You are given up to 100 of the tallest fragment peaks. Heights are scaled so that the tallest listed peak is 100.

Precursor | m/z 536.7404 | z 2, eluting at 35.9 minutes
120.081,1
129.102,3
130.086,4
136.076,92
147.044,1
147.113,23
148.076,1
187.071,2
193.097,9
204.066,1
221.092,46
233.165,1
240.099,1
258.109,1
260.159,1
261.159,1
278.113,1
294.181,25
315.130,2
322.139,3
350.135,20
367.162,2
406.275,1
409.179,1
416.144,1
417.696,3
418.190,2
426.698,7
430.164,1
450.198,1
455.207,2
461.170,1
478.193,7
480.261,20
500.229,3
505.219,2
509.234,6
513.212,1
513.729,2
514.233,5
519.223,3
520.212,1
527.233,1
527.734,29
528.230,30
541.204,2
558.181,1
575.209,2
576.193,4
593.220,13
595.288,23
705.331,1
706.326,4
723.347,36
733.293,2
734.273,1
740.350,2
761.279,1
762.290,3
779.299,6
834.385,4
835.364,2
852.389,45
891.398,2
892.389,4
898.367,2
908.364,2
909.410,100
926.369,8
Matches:
* YGEQDWFK - 0.99
Monoisotopic mass: 1071.4662 Da | Precursor mass error: +0.1 ppm | Explained intensity: 92% | Backbone bonds with an ion: 7 of 7 | Observed mass: 1071.466 Da
Matched peaks: 120.08 (immonium F), 129.10 (y1-H2O), 130.09 (y1-NH3), 136.08 (immonium Y), 147.11 (y1), 187.07 (internal GE), 193.10 (a2), 221.09 (b2), 240.10 (internal EQ-H2O), 258.11 (internal EQ), 294.18 (y2), 315.13 (internal GEQ), 322.14 (a3), 350.14 (b3), 417.70 (y6-H2O++), 426.70 (y6++), 450.20 (a4), 455.21 (y7++), 461.17 (b4-NH3), 478.19 (b4), 480.26 (y3), 527.73 (precursor-H2O++), 528.23 (precursor-NH3++), 575.21 (b5-H2O), 576.19 (b5-NH3), 593.22 (b5), 595.29 (y4), 705.33 (y5-H2O), 706.33 (y5-NH3), 723.35 (y5), 779.30 (b6), 834.39 (y6-H2O), 835.36 (y6-NH3), 852.39 (y6), 891.40 (y7-H2O), 892.39 (y7-NH3), 898.37 (a7), 908.36 (b7-H2O), 909.41 (y7), 926.37 (b7)

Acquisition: Recorded for this sample: run type: standard. Ions fragmented via HCD. Source: synthetic peptides.